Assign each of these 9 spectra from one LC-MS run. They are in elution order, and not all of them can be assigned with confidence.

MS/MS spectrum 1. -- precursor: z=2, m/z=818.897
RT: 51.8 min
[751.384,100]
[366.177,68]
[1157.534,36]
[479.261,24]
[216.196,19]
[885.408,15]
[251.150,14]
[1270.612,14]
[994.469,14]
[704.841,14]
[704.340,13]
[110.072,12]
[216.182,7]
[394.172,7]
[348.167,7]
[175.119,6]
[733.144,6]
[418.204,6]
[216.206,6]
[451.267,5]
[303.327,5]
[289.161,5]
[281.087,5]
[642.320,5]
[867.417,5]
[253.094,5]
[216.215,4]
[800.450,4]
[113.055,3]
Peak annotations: y1 at 175.119 | y2 at 289.161 | y3 at 418.204 | y6 at 751.384 | y8 at 994.469 | y9 at 1157.534 | y10 at 1270.612 | y11++ at 704.340 | b3 at 366.177 | b4 at 479.261 | b5 at 642.320 | b7 at 885.408 | b3-H2O at 348.167 | a4 at 451.267 | internal-HL at 251.150 | internal-DH at 253.094 | immonium H at 110.072 | y11++ iso1 at 704.841
Proposed peptide: IDHLYQDPHVENR via the M+1 peak
Probability correct: 99%
Bonds covered: 8 of 12; Precursor neutral mass: 1635.779 Da (M+1 peak); Residues whose order the peaks leave open: I1-D2, Q6-D7, P8-V10

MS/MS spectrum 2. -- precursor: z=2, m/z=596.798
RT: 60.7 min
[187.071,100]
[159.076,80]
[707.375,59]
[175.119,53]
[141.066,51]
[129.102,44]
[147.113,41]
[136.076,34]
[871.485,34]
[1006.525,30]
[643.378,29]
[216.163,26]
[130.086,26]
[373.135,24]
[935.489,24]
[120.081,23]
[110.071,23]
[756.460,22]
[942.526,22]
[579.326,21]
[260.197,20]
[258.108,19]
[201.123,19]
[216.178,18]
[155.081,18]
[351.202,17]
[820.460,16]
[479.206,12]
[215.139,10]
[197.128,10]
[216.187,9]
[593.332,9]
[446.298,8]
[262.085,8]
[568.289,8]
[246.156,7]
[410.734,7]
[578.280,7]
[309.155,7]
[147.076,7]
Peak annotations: y1 at 147.113 | y2 at 260.197 | y4 at 446.298 | y5 at 593.332 | y6 at 707.375 | y7 at 820.460 | y7++ at 410.734 | y8 at 935.489 | y9 at 1006.525 | y10++ at 568.289 | b2 at 187.071 | b3 at 258.108 | b4 at 373.135 | y1-H2O at 129.102 | y1-NH3 at 130.086 | y6-CH4SO at 643.378 | y7-CH4SO at 756.460 | y8-CH4SO at 871.485 | y9-CH4SO at 942.526 | a2 at 159.076 | internal-NM[+15.9949] at 262.085
Proposed peptide: GEADINM[+15.9949]SVIK
Probability correct: 99%
Bonds covered: 9 of 10; Precursor neutral mass: 1191.581 Da; Cleavage: one end was not made by the enzyme; Residues whose order the peaks leave open: S8-V9

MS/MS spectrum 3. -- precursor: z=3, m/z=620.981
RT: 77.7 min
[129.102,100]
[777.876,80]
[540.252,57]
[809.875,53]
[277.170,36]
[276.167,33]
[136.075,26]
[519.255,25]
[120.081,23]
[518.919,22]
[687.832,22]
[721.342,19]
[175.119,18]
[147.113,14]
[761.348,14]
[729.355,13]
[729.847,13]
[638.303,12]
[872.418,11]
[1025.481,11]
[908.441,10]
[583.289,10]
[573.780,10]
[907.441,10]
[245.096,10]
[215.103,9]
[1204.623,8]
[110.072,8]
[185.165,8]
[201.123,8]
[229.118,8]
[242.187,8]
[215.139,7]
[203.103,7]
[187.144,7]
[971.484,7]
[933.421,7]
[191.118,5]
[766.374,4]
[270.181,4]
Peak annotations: y1 at 175.119 | y5 at 721.342 | y7 at 933.421 | y9++ at 573.780 | y10++ at 638.303 | y11++ at 687.832 | y12++ at 761.348 | y13++ at 809.875 | y13+++ at 540.252 | b2 at 242.187 | y12-CH4SO++ at 729.355 | y13-CH4SO++ at 777.876
Proposed peptide: LKPM[+15.9949]VEGRPDWC[+57.0215]ISR via the M+1 peak
Probability correct: 99%
Bonds covered: 8 of 14; Precursor neutral mass: 1859.921 Da (M+1 peak); Residues whose order the peaks leave open: L1-K2, G7-R8, P9-D10, W11-S14

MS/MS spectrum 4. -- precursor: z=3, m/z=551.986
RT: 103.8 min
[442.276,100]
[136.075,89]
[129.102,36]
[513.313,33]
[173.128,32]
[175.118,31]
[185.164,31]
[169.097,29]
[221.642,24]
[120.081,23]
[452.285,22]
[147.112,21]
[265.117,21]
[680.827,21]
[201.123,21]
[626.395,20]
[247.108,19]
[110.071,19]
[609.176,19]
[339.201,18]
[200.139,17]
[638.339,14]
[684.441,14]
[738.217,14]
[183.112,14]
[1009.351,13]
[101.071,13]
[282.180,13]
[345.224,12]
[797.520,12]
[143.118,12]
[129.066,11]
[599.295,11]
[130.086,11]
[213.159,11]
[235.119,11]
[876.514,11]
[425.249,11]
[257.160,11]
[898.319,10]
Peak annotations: y1 at 147.112 | y6 at 684.441 | y7 at 797.520 | y9++ at 513.313 | b2 at 201.123 | y1-H2O at 129.102 | y1-NH3 at 130.086 | b2-H2O at 183.112 | b3-H2O at 282.180 | a2 at 173.128 | immonium Q at 101.071
Proposed peptide: VTVN[+0.9840]DVDIIAQKPIK
Probability correct: 85%
Bonds covered: 5 of 14; Precursor neutral mass: 1652.936 Da; Residues whose order the peaks leave open: V1-T2, V3-V6, D7-I8, A10-I14

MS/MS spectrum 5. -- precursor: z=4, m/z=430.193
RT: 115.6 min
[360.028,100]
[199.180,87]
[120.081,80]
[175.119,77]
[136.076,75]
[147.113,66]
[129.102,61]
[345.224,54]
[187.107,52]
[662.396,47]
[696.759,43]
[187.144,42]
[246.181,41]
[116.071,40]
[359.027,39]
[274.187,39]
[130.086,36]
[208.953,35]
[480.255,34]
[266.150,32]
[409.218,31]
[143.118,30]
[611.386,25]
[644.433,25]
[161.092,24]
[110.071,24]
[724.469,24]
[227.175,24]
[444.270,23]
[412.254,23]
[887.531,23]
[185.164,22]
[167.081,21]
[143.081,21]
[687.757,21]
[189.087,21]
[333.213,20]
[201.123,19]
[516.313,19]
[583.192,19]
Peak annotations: y1 at 175.119 | y2 at 274.187 | y3 at 345.224 | y13++ at 696.759 | b2 at 227.175 | y13-H2O++ at 687.757 | a2 at 199.180 | immonium F at 120.081
Proposed peptide: LIVADFGAESC[+57.0215]GDAVR plus a calcium ion in place of two protons (+37.947 Da), site not determined
Probability correct: 40%
Precursor neutral mass: 1716.743 Da

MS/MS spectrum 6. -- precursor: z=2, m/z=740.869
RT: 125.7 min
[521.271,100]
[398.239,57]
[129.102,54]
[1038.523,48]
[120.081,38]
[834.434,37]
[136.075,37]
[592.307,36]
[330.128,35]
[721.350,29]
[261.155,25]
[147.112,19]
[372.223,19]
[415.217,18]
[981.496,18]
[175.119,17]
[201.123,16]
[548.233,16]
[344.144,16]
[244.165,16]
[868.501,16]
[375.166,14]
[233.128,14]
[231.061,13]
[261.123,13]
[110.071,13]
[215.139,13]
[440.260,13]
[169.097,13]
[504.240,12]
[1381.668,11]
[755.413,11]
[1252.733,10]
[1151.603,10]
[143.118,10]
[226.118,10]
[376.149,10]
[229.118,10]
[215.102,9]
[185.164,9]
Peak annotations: y1 at 147.112 | y2 at 261.155 | y4 at 521.271 | y5 at 592.307 | y6 at 721.350 | y7 at 834.434 | y8 at 981.496 | y9 at 1038.523 | y10 at 1151.603 | y12 at 1381.668 | b2 at 215.102 | b3 at 330.128 | y1-H2O at 129.102 | y4-NH3 at 504.240 | internal-AP at 169.097 | internal-DL-CO at 201.123 | internal-DL at 229.118 | internal-N[+0.9840]D at 231.061 | internal-PY-CO at 233.128 | internal-PY at 261.123 | internal-N[+0.9840]DL at 344.144 | internal-PYN at 375.166 | immonium F at 120.081 | immonium Y at 136.075
Proposed peptide: VN[+0.9840]DLGFIEAPYNK
Probability correct: 99%
Bonds covered: 11 of 12; Precursor neutral mass: 1479.723 Da; Residues whose order the peaks leave open: P10-Y11

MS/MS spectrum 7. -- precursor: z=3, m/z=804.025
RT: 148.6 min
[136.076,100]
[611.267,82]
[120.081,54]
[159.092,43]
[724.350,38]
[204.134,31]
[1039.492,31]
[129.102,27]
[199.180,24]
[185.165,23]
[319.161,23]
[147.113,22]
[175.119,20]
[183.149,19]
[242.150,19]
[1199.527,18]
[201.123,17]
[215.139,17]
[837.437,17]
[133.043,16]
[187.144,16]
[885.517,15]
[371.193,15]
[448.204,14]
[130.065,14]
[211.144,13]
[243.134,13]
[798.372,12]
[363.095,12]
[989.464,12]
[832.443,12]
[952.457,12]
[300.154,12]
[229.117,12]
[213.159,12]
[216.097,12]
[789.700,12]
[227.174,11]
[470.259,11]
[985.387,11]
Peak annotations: y1 at 147.113 | y2 at 204.134 | y3 at 319.161 | y4 at 448.204 | y5 at 611.267 | y6 at 724.350 | y7 at 837.437 | y8 at 952.457 | y9 at 1039.492 | y10 at 1199.527 | b3 at 242.150 | b4 at 371.193 | b5 at 470.259 | y1-H2O at 129.102 | internal-LI-CO at 199.180 | internal-EV-CO at 201.123 | internal-IE-CO at 215.139 | internal-LI at 227.174 | internal-EV at 229.117 | internal-IE at 243.134 | internal-GIE at 300.154 | internal-C[+57.0215]SD at 363.095 | immonium F at 120.081 | immonium C(cam) at 133.043 | immonium Y at 136.076 | immonium W at 159.092
Proposed peptide: AGIEVFDEWYC[+57.0215]SDLIYEDGK via the M+1 peak
Probability correct: 99%
Bonds covered: 13 of 19; Precursor neutral mass: 2409.053 Da (M+1 peak); Residues whose order the peaks leave open: A1-I3, F6-Y10

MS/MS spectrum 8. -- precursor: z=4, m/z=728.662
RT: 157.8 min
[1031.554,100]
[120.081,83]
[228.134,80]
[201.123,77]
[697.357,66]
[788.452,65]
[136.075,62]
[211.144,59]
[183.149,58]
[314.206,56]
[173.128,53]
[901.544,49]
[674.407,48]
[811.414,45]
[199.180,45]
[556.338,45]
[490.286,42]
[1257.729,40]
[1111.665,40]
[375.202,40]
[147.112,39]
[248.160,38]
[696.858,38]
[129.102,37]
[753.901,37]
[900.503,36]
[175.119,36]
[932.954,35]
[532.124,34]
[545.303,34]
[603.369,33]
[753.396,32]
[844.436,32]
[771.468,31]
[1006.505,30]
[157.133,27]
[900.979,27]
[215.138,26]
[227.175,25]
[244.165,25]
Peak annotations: y1 at 147.112 | y2 at 248.160 | y4 at 490.286 | y5 at 603.369 | y6 at 674.407 | y7 at 788.452 | y10 at 1111.665 | y10++ at 556.338 | b2 at 228.134 | b3 at 375.202 | b5 at 545.303 | y1-H2O at 129.102 | immonium F at 120.081
Proposed peptide: INFVANKEGVEKDELIPLLNAILETK via the M+1 peak
Probability correct: 80%
Competing matches: INFVAN[+0.9840]KEGVEKDELIPLLNAILETK (10%)
Precursor neutral mass: 2910.619 Da (M+1 peak)

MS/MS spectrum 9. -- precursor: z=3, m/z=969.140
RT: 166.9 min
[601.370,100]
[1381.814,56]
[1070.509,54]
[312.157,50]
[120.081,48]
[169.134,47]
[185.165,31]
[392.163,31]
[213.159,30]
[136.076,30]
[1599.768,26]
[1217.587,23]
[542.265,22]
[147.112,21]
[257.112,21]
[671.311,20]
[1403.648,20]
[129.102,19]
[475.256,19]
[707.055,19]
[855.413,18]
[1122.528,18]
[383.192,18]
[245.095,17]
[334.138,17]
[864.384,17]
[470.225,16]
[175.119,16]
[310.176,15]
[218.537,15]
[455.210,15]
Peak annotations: y1 at 147.112 | y2 at 310.176 | y4 at 542.265 | y5 at 671.311 | y7 at 855.413 | y9 at 1070.509 | y12 at 1403.648 | y14 at 1599.768 | b2 at 213.159 | b4 at 475.256 | b11 at 1217.587 | y1-H2O at 129.102 | a2 at 185.165 | internal-PVD at 312.157 | internal-DAF at 334.138 | internal-PVDA at 383.192 | immonium F at 120.081 | immonium Y at 136.076
Proposed peptide: IVFDIETDGQVSPVDAFTNALETMYK via the M+2 peak
Probability correct: 90%
Bonds covered: 11 of 25; Precursor neutral mass: 2904.398 Da (M+2 peak); Residues whose order the peaks leave open: I1-V2, F3-D4, I5-V11, P13-V14, D15-F17, T18-N19, A20-L21, T23-M24

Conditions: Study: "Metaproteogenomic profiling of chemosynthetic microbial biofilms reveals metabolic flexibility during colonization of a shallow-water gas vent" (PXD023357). Sample details: organism: microbial mat metagenome (Epsilon- and Gammaproteobacteria); material: filamentous microbial biofilm; setting: shallow-water marine gas vent, about 3 m depth; extract: total protein, Laemmli buffer and urea, in-gel trypsin digest; method: label-free nanoLC-MS/MS, C18, Q Exactive HF, data-dependent acquisition. The digesting enzyme was trypsin.